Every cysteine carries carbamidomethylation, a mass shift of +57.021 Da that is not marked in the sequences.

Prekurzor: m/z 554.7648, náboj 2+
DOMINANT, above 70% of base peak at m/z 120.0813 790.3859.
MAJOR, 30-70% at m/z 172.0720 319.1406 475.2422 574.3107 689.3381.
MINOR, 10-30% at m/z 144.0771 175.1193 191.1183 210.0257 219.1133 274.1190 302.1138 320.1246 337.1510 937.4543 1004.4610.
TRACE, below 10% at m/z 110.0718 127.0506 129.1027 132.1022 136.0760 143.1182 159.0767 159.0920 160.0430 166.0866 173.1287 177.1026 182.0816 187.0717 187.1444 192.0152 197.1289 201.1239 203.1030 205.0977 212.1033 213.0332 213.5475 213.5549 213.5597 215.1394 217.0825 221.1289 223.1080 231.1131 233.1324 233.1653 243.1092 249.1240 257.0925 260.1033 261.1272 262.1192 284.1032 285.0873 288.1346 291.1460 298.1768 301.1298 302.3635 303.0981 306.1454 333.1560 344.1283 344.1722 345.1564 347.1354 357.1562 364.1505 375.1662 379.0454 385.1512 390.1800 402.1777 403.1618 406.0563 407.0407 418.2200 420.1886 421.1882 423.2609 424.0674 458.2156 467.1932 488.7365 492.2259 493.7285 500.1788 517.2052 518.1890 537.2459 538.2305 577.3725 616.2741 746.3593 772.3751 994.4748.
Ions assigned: 175.1193 [y1]; 418.2200 [y3]; 475.2422 [y4]; 574.3107 [y5]; 689.3381 [y6]; 790.3859 [y7]; 937.4543 [y8]; 994.4748 [y9]; 172.0720 [b2]; 319.1406 [b3]; 420.1886 [b4]; 344.1722 [y2-NH3]; 458.2156 [y4-NH3]; 772.3751 [y7-H2O]; 488.7365 [y9-H2O++]; 301.1298 [b3-H2O]; 302.1138 [b3-NH3]; 402.1777 [b4-H2O]; 403.1618 [b4-NH3]; 517.2052 [b5-H2O]; 518.1890 [b5-NH3]; 616.2741 [b6-H2O]; 144.0771 [a2]; 291.1460 [a3]; 177.1026 [internal GF-CO]; 205.0977 [internal GF]; 217.0825 [internal TD]; 221.1289 [internal FT-CO]; 231.1131 [internal FT-H2O]; 249.1240 [internal FT]; 288.1346 [internal GFT-H2O]; 306.1454 [internal GFT]; 364.1505 [internal FTD]; 120.0813 [imm(F)]; 159.0920 [imm(W)]
Shortlist:
  NGFTDVGGWR [99%]
Mods: none; Calculated monoisotopic mass: 1107.5098 Da; Explained intensity: 63%; Observed mass: 1107.515 Da; Termini: one end was not made by the enzyme; Residues whose order the peaks leave open: G8-W9

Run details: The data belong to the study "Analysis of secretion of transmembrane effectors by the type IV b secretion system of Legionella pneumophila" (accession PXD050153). The specimen is from Legionella pneumophila. Digestion: trypsin. Tandem mass spectra were obtained on Q Exactive by means of HCD fragmentation.